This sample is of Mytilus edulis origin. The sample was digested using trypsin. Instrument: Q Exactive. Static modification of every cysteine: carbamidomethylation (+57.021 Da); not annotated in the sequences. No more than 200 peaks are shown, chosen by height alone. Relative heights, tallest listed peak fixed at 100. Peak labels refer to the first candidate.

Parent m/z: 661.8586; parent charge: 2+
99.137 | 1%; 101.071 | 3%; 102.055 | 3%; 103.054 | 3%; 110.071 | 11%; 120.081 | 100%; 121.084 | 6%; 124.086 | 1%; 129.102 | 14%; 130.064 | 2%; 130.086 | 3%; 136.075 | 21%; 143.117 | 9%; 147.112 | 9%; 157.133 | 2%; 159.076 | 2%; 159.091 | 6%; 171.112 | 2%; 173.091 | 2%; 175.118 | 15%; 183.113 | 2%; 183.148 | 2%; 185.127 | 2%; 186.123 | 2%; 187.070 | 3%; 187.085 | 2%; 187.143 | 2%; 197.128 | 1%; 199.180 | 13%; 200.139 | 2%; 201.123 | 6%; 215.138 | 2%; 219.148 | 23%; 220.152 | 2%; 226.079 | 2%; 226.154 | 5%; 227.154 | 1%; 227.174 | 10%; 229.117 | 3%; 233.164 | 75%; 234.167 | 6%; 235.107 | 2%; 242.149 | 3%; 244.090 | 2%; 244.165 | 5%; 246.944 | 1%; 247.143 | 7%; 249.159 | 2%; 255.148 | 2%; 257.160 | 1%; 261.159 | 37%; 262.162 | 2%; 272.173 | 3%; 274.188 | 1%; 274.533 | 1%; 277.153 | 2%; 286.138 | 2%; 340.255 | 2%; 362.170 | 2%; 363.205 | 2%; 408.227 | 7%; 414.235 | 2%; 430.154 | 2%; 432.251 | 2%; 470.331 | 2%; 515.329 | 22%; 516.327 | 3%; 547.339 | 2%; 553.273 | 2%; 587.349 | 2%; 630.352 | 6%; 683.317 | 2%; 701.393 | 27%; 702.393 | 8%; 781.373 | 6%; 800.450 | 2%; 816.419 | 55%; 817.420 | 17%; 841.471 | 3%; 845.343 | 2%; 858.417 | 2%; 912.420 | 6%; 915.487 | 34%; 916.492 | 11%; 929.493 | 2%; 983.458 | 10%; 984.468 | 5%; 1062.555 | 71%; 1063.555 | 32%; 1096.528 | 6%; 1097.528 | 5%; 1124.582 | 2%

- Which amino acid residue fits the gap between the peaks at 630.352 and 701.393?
  Peak-to-peak difference 71.041; matches alanine (A), residue mass 71.037.

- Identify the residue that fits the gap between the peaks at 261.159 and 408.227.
  Difference 147.068, in line with phenylalanine (F) (residue mass 147.068).

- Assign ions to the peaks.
  * 101.071 = imm(Q)
* 120.081 = imm(F)
* 121.084 = imm(F) isotope
* 159.076 = internal DA-CO
* 175.118 = y1
* 187.070 = internal DA
* 219.148 = internal FV-CO
* 220.152 = internal FV-CO isotope
* 233.164 = a2
* 234.167 = a2 isotope
* 242.149 = internal QI
* 244.090 = internal DQ
* 247.143 = internal FV
* 257.160 = y2-NH3
* 261.159 = b2
* 262.162 = b2 isotope
* 274.188 = y2
* 286.138 = internal VDA
* 362.170 = internal FVD
* 408.227 = b3
* 430.154 = internal DADQ
* 515.329 = y4
* 630.352 = y5
* 701.393 = y6
* 702.393 = y6 isotope
* 816.419 = y7
* 817.420 = y7 isotope
* 915.487 = y8
* 916.492 = y8 isotope
* 1062.555 = y9
* 1063.555 = y9 isotope

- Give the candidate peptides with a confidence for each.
  FIFVDADQIVR
Estimated probability: 0.99

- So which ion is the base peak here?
  The ion imm(F) accounts for m/z 120.081: the immonium ion of phenylalanine.

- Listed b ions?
  b2 and b3.

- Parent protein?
  HUGT (MEDL_14390, A0A8S3QZG6), residues 205 to 215 (other genes whose proteins hold it: 1).